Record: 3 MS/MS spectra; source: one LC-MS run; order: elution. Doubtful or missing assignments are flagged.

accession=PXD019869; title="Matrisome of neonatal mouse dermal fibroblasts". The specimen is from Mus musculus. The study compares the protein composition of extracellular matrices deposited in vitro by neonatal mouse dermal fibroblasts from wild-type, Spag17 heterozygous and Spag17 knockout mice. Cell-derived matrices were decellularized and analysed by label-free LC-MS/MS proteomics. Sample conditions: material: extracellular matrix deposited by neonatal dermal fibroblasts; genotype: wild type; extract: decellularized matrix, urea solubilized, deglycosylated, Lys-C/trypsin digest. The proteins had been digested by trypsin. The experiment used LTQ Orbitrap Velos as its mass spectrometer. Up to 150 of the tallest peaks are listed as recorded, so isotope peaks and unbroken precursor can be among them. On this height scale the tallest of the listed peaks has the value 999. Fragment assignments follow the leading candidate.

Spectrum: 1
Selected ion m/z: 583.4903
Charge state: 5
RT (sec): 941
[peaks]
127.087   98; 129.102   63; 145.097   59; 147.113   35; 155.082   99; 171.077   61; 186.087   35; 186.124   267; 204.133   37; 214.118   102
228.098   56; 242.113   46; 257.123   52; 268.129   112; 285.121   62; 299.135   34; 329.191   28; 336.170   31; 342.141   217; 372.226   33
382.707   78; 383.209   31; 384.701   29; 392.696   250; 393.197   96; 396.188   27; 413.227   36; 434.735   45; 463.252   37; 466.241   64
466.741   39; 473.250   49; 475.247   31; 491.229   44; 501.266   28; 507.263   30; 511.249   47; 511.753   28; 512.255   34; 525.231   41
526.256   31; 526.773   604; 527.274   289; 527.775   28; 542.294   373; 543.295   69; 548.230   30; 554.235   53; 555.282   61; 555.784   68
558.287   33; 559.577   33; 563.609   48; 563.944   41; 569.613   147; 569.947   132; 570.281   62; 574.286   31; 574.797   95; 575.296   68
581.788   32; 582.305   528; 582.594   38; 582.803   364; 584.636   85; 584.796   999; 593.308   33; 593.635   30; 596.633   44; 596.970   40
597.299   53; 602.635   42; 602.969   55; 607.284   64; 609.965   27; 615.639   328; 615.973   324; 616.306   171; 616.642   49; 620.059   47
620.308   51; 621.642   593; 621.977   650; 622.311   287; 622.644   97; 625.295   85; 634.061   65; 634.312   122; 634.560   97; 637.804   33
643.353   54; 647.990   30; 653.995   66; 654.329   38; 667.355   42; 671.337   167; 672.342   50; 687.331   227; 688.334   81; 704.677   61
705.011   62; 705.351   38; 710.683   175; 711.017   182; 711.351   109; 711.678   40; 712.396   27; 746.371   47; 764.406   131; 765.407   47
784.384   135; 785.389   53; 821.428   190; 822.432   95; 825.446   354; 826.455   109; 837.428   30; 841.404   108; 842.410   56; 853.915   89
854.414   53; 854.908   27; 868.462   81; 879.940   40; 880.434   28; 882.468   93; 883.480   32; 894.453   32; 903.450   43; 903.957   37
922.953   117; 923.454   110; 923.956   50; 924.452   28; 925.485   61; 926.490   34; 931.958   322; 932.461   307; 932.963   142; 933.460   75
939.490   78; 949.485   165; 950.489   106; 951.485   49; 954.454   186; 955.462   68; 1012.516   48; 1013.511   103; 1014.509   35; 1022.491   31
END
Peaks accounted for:
- 147.113: y1 +K
- 501.266: y5
- 558.287: y6 +G
- 671.337: y7 +P(+15.99)
- 336.170: y7²⁺
- 784.384: y8 +P(+15.99)
- 392.696: y8²⁺
- 841.404: y9 +G
- 954.454: y10 +P(+15.99)
- 853.915: b18²⁺
- 569.613: b18³⁺
- 903.450: b19²⁺ +V
- 602.635: b19³⁺
- 931.958: b20²⁺ +G
- 621.642: b20³⁺
- 653.995: b21³⁺ +P
- 710.683: b23³⁺ +P(+15.99)G
- 129.102: y1-H2O
- 922.953: b20-H2O²⁺
- 268.129: internal GPP(+15.99)
- 396.188: internal P(+15.99)GPAG
- 525.231: internal P(+15.99)GPAGE
- 393.197: y8²⁺+i
- 569.947: b18³⁺+i
- 570.281: b18³⁺+2i
- 602.969: b19³⁺+i
- 621.977: b20³⁺+i
- 622.311: b20³⁺+2i
- 622.644: b20³⁺+3i
- 654.329: b21³⁺+i
- 672.342: y7+i
- 711.017: b23³⁺+i
- 711.351: b23³⁺+2i
- 785.389: y8+i
- 842.410: y9+i
- 854.414: b18²⁺+i
- 854.908: b18²⁺+2i
- 903.957: b19²⁺+i
- 923.454: b20-H2O²⁺+i
- 923.956: b20-H2O²⁺+2i
- 924.452: b20-H2O²⁺+3i
- 932.461: b20²⁺+i
- 932.963: b20²⁺+2i
- 933.460: b20²⁺+3i
- 955.462: y10+i
Best candidate: EGGKGPRGETGPAGRP(+15.99)GEVGPP(+15.99)GP(+15.99)P(+15.99)GPAGEK, unlikely; else EGGKGP(+15.99)RGETGPAGRPGEVGPP(+15.99)GP(+15.99)P(+15.99)GPAGEK, unlikely; else EGGKGPRGETGPAGRP(+15.99)GEVGPP(+15.99)GPP(+15.99)GP(+15.99)AGEK, unlikely

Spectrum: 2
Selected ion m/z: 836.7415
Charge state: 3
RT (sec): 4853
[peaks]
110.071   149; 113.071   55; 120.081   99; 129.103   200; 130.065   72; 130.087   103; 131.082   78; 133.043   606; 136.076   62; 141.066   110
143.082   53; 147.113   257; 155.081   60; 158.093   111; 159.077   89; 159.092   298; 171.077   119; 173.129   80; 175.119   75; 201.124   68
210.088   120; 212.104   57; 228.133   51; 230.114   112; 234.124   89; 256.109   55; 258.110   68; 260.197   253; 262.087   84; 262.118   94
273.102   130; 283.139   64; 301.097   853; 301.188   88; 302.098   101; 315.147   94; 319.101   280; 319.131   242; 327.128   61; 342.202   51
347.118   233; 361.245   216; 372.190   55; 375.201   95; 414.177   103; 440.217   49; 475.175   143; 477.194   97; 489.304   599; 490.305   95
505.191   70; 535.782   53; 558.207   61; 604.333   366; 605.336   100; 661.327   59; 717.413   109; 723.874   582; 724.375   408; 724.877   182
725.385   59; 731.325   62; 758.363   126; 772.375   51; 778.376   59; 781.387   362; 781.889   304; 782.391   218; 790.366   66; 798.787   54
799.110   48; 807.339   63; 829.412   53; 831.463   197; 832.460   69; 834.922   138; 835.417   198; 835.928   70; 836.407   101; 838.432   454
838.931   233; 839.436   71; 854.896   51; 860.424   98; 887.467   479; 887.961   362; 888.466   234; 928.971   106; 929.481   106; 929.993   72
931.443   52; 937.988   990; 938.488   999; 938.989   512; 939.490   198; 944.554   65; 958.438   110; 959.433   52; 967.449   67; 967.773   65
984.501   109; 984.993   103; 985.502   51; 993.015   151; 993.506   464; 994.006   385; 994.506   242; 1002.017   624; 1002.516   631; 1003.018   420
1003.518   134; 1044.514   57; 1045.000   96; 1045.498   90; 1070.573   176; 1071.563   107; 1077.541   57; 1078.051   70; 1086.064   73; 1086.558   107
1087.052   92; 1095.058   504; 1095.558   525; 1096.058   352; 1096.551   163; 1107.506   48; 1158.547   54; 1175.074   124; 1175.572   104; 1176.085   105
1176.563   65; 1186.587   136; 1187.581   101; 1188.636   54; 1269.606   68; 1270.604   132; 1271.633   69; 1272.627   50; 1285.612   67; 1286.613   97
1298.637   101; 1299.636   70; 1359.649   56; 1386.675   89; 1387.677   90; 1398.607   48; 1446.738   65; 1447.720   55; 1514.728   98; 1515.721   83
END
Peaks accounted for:
- 147.113: y1 +K
- 260.197: y2 +L
- 361.245: y3 +T
- 489.304: y5 +GA
- 604.333: y6 +N(+0.98)
- 717.413: y7 +I
- 831.463: y8 +N
- 944.554: y9 +I
- 1446.738: y13
- 723.874: y13²⁺
- 781.387: y14²⁺ +D
- 887.467: y16²⁺ +VI
- 937.988: y17²⁺ +T
- 1002.017: y18²⁺ +Q
- 1095.058: y19²⁺ +W
- 1175.074: y20²⁺ +C(+57.02)
- 159.077: b2 +GT
- 505.191: b4 +C(+57.02)W
- 129.103: y1-H2O
- 130.087: y1-NH3
- 772.375: y14-H2O²⁺
- 829.412: y15-NH3²⁺
- 993.015: y18-H2O²⁺
- 993.506: y18-NH3²⁺
- 1086.064: y19-H2O²⁺
- 141.066: b2-H2O
- 301.097: b3-H2O
- 131.082: a2
- 477.194: a4
- 836.407: p³⁺
- 173.129: internal TV-CO
- 201.124: internal TV
- 212.104: internal QT-H2O
- 228.133: internal IN
- 230.114: internal QT
- 262.087: internal TC(+57.02)
- 315.147: internal WQ
- 347.118: internal C(+57.02)W
- 475.175: internal C(+57.02)WQ
- 133.043: immonium C(cam)
- 159.092: immonium W
- 302.098: b3-H2O+i
- 490.305: y5+i
- 605.336: y6+i
- 724.375: y13²⁺+i
- 724.877: y13²⁺+2i
- 725.385: y13²⁺+3i
- 781.889: y14²⁺+i
- 782.391: y14²⁺+2i
- 832.460: y8+i
- 887.961: y16²⁺+i
- 888.466: y16²⁺+2i
- 938.488: y17²⁺+i
- 938.989: y17²⁺+2i
- 939.490: y17²⁺+3i
- 994.006: y18-NH3²⁺+i
- 994.506: y18-NH3²⁺+2i
- 1002.516: y18²⁺+i
- 1003.018: y18²⁺+2i
- 1003.518: y18²⁺+3i
- 1086.558: y19-H2O²⁺+i
- 1087.052: y19-H2O²⁺+2i
- 1095.558: y19²⁺+i
- 1096.058: y19²⁺+2i
- 1096.551: y19²⁺+3i
- 1175.572: y20²⁺+i
Best candidate: GTC(+57.02)WQTVIDGRC(+57.02)EININ(+0.98)GATLK at M+1, probable

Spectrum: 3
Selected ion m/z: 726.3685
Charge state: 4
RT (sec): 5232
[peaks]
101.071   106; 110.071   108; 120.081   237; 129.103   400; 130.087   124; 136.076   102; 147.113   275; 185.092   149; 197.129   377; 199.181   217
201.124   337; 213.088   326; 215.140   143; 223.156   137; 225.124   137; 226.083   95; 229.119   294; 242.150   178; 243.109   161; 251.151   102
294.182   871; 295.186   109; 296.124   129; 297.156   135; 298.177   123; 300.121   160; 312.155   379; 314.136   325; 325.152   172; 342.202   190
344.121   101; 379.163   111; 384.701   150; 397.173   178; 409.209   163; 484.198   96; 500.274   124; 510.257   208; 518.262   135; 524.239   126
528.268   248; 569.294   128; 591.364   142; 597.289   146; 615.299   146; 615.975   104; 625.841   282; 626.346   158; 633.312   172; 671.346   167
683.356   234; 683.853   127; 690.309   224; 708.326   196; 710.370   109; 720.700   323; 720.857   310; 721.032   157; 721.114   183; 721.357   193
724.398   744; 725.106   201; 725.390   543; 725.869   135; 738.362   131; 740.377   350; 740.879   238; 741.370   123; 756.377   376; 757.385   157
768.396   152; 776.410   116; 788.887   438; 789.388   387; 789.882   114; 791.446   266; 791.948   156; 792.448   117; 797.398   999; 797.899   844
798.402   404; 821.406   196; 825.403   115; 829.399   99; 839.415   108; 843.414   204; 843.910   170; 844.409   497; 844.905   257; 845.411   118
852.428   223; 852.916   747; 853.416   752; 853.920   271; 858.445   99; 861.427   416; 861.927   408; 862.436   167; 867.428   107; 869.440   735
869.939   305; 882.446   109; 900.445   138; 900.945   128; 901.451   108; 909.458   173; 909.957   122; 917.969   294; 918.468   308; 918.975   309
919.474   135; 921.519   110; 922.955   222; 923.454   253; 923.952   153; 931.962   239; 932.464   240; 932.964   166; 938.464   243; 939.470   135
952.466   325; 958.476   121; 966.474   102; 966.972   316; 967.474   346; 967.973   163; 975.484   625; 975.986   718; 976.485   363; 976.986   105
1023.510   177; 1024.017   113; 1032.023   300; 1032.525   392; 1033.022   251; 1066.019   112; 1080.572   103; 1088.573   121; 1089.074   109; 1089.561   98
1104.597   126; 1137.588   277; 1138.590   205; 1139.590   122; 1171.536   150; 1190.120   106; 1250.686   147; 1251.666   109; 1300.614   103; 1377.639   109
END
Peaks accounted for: no ion series assigned
Best candidate: unknown